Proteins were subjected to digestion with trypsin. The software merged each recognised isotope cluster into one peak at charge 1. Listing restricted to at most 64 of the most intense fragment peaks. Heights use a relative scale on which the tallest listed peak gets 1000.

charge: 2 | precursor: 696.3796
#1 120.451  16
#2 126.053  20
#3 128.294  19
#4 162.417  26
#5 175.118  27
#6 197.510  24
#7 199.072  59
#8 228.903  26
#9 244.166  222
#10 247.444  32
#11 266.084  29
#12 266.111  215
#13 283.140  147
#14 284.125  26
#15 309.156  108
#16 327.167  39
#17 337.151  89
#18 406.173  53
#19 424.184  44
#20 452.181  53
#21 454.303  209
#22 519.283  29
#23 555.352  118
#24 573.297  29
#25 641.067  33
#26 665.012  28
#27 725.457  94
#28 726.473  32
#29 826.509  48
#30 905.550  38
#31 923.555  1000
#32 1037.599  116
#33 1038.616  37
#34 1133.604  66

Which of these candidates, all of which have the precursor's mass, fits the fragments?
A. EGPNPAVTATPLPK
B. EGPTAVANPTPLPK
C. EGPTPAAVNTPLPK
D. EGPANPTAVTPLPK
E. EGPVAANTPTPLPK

D, which is EGPANPTAVTPLPK.

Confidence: 99%
Interpreted peaks:
  244.17 y2
  266.11 b3-18
  283.14 int(PAN)
  284.13 b3
  337.15 b4-18
  452.18 b5-17
  454.30 y4
  555.35 y5
  725.46 y7
  826.51 y8
  905.55 y9-18
  923.56 y9
  1037.60 y10